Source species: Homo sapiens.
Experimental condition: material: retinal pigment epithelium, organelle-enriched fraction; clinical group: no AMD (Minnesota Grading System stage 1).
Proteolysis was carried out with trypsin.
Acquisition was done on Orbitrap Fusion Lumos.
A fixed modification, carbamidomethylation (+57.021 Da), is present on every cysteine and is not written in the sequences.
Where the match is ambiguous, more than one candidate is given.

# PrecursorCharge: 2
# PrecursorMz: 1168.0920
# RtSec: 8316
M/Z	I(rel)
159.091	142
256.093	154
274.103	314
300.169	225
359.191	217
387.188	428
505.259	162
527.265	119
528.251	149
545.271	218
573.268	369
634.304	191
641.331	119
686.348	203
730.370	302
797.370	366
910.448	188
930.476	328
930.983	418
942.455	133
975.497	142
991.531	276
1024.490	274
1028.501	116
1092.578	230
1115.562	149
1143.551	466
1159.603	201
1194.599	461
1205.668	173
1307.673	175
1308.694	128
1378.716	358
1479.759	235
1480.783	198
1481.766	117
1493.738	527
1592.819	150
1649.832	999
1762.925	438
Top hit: GTDLWLGVDALGLNIYEKDDK
Confidence in the match: secure, 99%
Formula: C105H163N25O35 | Monoisotopic mass: 2334.1743 Da | Precursor error: -2.1 ppm | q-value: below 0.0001 | Organism: Homo sapiens | Measured neutral mass: 2334.169 Da
Fragment matches: immonium W = 159.091, b3-H2O+ = 256.093, b3+ = 274.103, LW internal = 300.169, a4+ = 359.191, b4+ = 387.188, y4+ = 505.259, a5+ = 545.271, b5+ = 573.268, y5+ = 634.304, b6+ = 686.348, y6+ = 797.370, y7+ = 910.448, y8+ = 1024.490, b10+ = 1028.501, y10+ = 1194.599, y11+ = 1307.673, y12+ = 1378.716, y13+ = 1493.738, y14+ = 1592.819, y15+ = 1649.832, y16+ = 1762.925